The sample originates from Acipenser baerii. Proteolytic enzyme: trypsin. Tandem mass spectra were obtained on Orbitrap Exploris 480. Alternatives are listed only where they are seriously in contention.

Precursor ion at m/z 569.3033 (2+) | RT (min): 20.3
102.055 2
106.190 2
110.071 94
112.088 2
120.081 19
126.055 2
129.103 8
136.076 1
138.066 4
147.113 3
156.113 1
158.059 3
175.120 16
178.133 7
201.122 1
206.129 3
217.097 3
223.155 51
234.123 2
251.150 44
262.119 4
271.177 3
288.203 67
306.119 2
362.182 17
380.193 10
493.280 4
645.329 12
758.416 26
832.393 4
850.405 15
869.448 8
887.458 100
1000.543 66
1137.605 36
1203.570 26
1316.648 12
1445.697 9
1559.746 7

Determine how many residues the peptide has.
Peptide length = 9 residues.

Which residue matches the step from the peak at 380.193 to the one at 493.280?
The distance between the peaks is 113.087, which fits the residue mass of leucine or isoleucine (L/I), 113.084.

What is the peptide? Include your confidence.
HLEINQDIR - 0.99

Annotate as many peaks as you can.
175.12,y1
288.20,y2
645.33,y5
758.42,y6
887.46,y7
1000.54,y8
251.15,b2
380.19,b3
493.28,b4
850.41,b7
271.18,y2-17
869.45,y7-18
362.18,b3-18
832.39,b7-18
223.16,a2
1137.61,precursor
102.06,immonium E
110.07,immonium H
112.09,immonium R-17

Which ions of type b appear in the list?
b2, b3, b4 and b7.

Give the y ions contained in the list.
y1, y2, y5, y6, y7 and y8.

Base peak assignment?
m/z 887.458 is assigned as y7, that is, the last 7 residues (EINQDIR), charge 1+.

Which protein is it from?
Ubiquitin carboxyl-terminal hydrolase (EOD39_4260, A0A444UJ34, Acipenser ruthenus), residues 117 to 125; it is shared, with other genes numbering 1.